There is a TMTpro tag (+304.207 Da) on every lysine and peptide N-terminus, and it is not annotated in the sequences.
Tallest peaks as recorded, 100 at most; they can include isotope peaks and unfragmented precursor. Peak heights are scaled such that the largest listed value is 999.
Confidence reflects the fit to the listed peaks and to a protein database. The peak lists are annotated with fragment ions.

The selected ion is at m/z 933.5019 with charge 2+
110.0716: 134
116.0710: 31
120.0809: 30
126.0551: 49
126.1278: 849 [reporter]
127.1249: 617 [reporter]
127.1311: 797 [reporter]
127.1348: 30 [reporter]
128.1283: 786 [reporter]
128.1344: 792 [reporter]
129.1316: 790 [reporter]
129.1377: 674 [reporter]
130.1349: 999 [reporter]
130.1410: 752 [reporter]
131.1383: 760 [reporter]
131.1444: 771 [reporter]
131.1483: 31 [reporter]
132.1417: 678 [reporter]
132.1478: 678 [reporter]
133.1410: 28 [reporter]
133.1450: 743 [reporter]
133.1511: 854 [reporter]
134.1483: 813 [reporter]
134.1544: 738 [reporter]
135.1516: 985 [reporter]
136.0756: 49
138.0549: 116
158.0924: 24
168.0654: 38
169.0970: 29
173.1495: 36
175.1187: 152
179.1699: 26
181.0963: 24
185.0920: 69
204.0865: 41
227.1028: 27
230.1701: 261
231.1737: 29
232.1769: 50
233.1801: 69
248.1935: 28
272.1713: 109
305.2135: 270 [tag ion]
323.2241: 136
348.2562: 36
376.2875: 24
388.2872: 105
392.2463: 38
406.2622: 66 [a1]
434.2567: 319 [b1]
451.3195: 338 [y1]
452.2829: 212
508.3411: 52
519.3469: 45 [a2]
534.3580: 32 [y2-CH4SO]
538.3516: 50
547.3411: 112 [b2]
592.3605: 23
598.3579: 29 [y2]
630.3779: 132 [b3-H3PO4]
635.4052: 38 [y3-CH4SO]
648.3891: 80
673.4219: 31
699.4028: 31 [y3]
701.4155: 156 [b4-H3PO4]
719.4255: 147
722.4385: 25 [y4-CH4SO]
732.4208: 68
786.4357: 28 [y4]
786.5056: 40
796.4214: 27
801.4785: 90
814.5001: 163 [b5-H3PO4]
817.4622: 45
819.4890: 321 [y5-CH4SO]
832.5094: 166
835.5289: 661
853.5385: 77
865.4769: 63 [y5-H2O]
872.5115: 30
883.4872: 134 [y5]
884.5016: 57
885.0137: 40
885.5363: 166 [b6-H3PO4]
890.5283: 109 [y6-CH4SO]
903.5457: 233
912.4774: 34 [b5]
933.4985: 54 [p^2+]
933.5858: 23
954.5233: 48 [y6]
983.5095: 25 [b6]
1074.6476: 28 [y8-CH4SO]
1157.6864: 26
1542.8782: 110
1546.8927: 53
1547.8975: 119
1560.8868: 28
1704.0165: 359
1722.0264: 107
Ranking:
1. EIT(+79.97)ALAPSTM(+15.99)K [98%]
Molecular formula: C66[13C]14H139N14[15N]4O27PS; Monoisotopic mass: 1864.9866 Da; Mass error: +1.4 ppm; Share of listed intensity explained: 78%; Backbone bonds with an ion: 8 of 10

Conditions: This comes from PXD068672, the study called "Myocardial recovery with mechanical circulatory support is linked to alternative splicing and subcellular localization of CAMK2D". The sample was obtained from Homo sapiens. The sample: material: left ventricular myocardium. The digest was prepared with trypsin. What were the spectra measured on? Q Exactive HF-X. Fragments with a clear isotope pattern were recalculated as singly charged ions.